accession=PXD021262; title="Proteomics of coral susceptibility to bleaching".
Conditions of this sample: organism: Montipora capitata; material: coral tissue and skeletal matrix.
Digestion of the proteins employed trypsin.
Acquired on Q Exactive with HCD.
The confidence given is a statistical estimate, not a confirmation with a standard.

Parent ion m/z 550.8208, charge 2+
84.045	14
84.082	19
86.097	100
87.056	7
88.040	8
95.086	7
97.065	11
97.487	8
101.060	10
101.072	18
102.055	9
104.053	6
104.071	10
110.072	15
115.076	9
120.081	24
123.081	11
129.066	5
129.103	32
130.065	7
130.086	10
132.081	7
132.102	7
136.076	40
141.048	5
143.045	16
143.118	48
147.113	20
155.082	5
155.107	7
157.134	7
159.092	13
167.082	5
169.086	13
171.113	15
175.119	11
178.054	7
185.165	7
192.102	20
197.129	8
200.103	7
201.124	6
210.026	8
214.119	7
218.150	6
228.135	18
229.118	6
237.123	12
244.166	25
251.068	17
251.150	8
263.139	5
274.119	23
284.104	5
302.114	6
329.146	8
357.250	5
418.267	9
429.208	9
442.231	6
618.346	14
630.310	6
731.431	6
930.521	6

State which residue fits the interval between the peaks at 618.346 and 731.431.
The distance between the peaks is 113.085, which fits the residue mass of leucine or isoleucine (L/I), 113.084.

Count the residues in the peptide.
Residue count: 12.

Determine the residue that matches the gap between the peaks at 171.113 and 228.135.
For a gap of 57.022, the match is glycine (G), with residue mass 57.021.

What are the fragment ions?
147.113 = y1 +K; 218.150 = y2 +A; 418.267 = y4 +SL; 618.346 = y6 +AE; 731.431 = y7 +I; 930.521 = y10 +GAA; 171.113 = b2 +GI; 228.135 = b3 +G; 129.103 = y1-H2O; 130.086 = y1-NH3; 201.124 = y2-NH3; 143.118 = a2; 200.103 = int. GAA; 84.045 = immonium E-H2O; 84.082 = immonium K-NH3; 86.097 = immonium L/I; 102.055 = immonium E

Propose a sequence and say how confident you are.
GIGAAIAESLAK
Posterior probability: 99%
Alternatives: -

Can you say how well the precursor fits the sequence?
The m/z calculates to 550.8191, so the error is +3.0 ppm.

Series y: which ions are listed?
y1, y2, y4, y6, y7 and y10.

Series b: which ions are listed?
b2 and b3.

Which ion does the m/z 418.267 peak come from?
Peak m/z 418.267 -> y4: the last 4 residues (SLAK), charge 1+.